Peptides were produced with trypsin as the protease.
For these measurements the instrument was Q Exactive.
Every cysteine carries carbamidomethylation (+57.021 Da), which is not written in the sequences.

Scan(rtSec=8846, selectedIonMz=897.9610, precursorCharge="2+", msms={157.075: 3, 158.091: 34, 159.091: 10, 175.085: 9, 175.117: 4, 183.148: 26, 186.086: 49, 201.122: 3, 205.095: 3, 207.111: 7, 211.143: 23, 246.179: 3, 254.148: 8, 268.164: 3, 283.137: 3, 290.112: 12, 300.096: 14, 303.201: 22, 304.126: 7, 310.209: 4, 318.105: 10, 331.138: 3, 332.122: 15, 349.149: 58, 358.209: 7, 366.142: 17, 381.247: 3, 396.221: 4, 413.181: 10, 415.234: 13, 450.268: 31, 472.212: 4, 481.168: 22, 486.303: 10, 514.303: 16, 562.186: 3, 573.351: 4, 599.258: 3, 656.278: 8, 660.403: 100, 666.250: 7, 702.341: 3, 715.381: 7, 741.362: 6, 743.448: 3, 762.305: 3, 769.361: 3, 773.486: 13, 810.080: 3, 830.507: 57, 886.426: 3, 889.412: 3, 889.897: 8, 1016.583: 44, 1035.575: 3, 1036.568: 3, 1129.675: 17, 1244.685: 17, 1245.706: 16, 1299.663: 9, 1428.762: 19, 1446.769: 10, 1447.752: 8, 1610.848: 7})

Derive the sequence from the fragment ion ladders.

The precursor m/z of 897.9610 at charge 2+ translates to a neutral mass of 1793.907 Da.

y series, read from the C-terminus, beginning at water plus a proton (19.018):
y2 246.179: +227.161 = a gap, perhaps K + V
y3 303.201: +57.022 = G
y4 450.268: +147.067 = F
y6 660.403: +210.135 = a gap, perhaps L/I + P
y7 773.486: +113.083 = L/I
y8 830.507: +57.021 = G
y9 1016.583: +186.076 = W
y10 1129.675: +113.092 = L/I
y11 1244.685: +115.010 = D
y 1446.769: +202.084 = a gap, perhaps A + M, or T + T
Last y ion to whole peptide (MH+): 348.15 = a gap, not read here

In the b series, reading runs from the N-terminus and begins at a proton (1.007):
b2 186.086: +185.079 = a gap, perhaps A + N, or G + Q
b3 349.149: +163.063 = Y
b5 666.250: +317.101 = a gap, perhaps M + W

What the steps support is <185.079>Y<202.084>DLWGL<210.135>FG<227.161>; they leave the rest open. I and L are not distinguished.

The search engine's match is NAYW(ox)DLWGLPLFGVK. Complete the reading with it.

- NA: calculated 185.080, observed 185.079
- W(ox): calculated 202.074, observed 202.084
- PL: calculated 210.137, observed 210.135
- VK: calculated 227.163, observed 227.161
The whole peptide comes to 1793.914 Da, against 1793.907 measured.

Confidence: probable, 90%
Fragment ions: a2 at 158.091, W immonium at 159.091, int LP-28 at 183.148, b2 at 186.086, int FG at 205.095, int LP at 211.143, y2 at 246.179, int GLP at 268.164, int W(ox)D-28 at 290.112, y3 at 303.201, int W(ox)D at 318.105, b3-18 at 331.138, b3-17 at 332.122, b3 at 349.149, int PLF at 358.209, int YW(ox) at 366.142, int GLPL at 381.247, int PLFG at 415.234, y4 at 450.268, int YW(ox)D at 481.168, int PLFGV at 514.303, y6 at 660.403, b5 at 666.250, y12-17^2+ at 715.381, b6-17 at 762.305, y7 at 773.486, y8 at 830.507, y9 at 1016.583, y10 at 1129.675, y11 at 1244.685, y12-18 at 1428.762, y12 at 1446.769